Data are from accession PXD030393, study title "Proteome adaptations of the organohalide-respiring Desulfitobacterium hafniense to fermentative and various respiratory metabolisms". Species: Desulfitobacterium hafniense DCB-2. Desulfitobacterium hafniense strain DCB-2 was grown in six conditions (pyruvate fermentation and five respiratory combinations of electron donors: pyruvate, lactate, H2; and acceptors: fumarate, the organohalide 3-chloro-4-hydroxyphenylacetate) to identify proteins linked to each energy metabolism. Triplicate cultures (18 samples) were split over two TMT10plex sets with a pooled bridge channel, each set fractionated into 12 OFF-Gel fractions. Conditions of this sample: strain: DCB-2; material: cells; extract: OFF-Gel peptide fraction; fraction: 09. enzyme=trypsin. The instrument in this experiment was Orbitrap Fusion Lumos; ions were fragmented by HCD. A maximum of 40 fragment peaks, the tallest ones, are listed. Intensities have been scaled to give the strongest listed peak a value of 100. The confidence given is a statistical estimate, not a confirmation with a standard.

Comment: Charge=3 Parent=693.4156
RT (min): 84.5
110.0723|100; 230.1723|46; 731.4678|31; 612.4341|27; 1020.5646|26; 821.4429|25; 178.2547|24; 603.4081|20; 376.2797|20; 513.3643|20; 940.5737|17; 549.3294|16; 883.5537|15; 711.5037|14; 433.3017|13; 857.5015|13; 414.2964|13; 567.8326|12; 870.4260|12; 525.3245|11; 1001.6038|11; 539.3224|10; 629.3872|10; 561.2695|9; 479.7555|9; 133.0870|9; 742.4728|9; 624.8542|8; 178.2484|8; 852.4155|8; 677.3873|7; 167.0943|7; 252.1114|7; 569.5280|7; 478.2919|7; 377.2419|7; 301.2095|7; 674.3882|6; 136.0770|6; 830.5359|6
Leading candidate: (+229.16)-ALVVVGDGHGNVGAGLGK(+229.16) (99%)
Mods: a TMT 6/10/11-plex tag on the N-terminus and a TMT 6/10/11-plex tag on K18
Monoisotopic mass: 2077.2050 Da
Cleavages seen: 14 of 17
Species: Desulfitobacterium hafniense
Neutral mass: 2077.225 Da
Peptide ends: one end was not made by the enzyme
Order not fixed by the main ion series: G6-D7, G13-A14, G15-L16
Assigned peaks: 110.0723 -> imm. H, 230.1723 -> tag ion, 252.1114 -> int. GHG, 301.2095 -> b_1, 376.2797 -> y_1, 414.2964 -> b_2, 433.3017 -> y_2, 513.3643 -> b_3, 539.3224 -> b_9^2, 567.8326 -> b_10^2, 603.4081 -> y_4, 612.4341 -> b_4, 624.8542 -> b_11^2, 674.3882 -> b_12^2, 711.5037 -> b_5, 731.4678 -> y_6, 830.5359 -> y_7, 883.5537 -> b_7, 940.5737 -> b_8, 1001.6038 -> y_9